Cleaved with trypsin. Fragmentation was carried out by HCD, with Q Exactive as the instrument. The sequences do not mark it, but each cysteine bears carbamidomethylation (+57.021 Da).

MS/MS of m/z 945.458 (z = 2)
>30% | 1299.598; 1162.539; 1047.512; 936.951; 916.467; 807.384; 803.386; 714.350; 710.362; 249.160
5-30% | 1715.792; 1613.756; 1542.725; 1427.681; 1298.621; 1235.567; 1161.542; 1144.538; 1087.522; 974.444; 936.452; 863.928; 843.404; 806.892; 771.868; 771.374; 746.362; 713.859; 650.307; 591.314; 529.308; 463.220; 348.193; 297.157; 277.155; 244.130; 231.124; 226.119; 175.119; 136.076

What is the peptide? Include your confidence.
1. YIADKHN[+0.9840]MLGGCPKER (0.99)

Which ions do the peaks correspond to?
imm. Y = 136.076; y1 = 175.119; DK internal = 244.130; a2 = 249.160; b2 = 277.155; b3 = 348.193; b4 = 463.220; y4 = 529.308; b5 = 591.314; y11^2 = 650.307; b6-18 = 710.362; y12^2 = 714.350; y6 = 746.362; y13^2 = 771.868; y7 = 803.386; y14^2 = 807.384; b7 = 843.404; y15^2 = 863.928; y8 = 916.467; prec-18^2 = 936.452; prec-17^2 = 936.951; b8 = 974.444; y9 = 1047.512; b9 = 1087.522; b10 = 1144.538; y10 = 1162.539; y11 = 1299.598; y12 = 1427.681; y13 = 1542.725; y14 = 1613.756; b15 = 1715.792

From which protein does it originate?
Glutathione S-transferase class-mu 26 kDa isozyme (P08515, Schistosoma japonicum), residues 74 to 89.